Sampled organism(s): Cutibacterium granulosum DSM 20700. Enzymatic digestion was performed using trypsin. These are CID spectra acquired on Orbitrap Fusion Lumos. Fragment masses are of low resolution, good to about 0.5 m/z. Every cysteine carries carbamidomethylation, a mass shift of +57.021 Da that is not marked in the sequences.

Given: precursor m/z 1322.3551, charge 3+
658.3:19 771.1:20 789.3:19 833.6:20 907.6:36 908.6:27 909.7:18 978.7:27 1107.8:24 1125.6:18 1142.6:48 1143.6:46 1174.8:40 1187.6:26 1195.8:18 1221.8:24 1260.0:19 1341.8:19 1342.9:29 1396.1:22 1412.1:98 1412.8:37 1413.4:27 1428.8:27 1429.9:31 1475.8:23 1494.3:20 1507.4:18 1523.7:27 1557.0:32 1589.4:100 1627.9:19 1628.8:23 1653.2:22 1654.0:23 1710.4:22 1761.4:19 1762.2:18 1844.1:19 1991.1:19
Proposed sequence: FAIVDDQPQGAPGNLKPLIFN(deam)TAQSSFEAGYLAAALTK (tentative); or FAIVDDQPQGAPGNLKPLIFNTAQ(deam)SSFEAGYLAAALTK (doubtful)
Precursor neutral mass: 3964.043 Da
Explained peaks (first sequence):
- y9, 907.6
- y10, 978.7
- y11, 1107.8
- y13, 1341.8
- y14, 1428.8
- y15, 1557.0
- y16, 1627.9
- y18, 1844.1
- y19, 1991.1
- y27++, 1412.1
- y32++, 1653.2
- y33++, 1710.4
- b7, 789.3
- b11, 1142.6
- b15, 1523.7
- b27++, 1429.9
- b28++, 1494.3
- y8-NH3, 833.6
- b11-NH3, 1125.6
- y23++ or b12-H2O, 1221.8
- y9 isotope, 908.6
- y16 isotope, 1628.8